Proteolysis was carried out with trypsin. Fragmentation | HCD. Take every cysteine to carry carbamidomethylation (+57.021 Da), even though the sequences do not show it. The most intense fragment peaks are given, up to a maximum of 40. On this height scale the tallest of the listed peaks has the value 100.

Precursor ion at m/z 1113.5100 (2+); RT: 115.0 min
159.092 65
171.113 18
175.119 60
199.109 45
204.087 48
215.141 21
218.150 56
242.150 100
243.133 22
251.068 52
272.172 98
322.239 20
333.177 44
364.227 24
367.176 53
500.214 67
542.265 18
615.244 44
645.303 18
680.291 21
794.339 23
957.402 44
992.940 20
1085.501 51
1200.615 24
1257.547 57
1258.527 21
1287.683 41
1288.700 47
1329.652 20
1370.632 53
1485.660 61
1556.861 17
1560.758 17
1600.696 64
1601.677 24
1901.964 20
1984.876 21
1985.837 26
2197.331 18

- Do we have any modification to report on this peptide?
  Yes, as follows: deamidation on N6.

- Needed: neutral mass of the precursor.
  Result 2225.005 Da; calc: (m/z − 1.00728) × 2.

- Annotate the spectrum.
  159.092 immonium W, 171.113 internal-LG, 199.109 internal-PT, 218.150 y2+, 242.150 b2+, 333.177 y3+, 500.214 internal-PTWN(+0.98), 615.244 internal-PTWN(+0.98)D, 680.291 y6+, 794.339 y7+, 957.402 y8+, 992.940 y17++, 1085.501 y9+, 1257.547 y11+, 1370.632 y12+, 1485.660 y13+, 1600.696 y14+, 1984.876 y17+

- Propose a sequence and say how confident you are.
  * LQPTWN(+0.98)DLGDKYNSMEDAK (high, 99%)

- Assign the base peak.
  m/z 242.150 is due to b2+, that is, the first 2 residues (LQ), charge 1+.

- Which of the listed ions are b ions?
  b2.

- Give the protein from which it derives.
  Thioredoxin domain-containing protein 5 (TXNDC5, Q8NBS9), residues 95 to 113.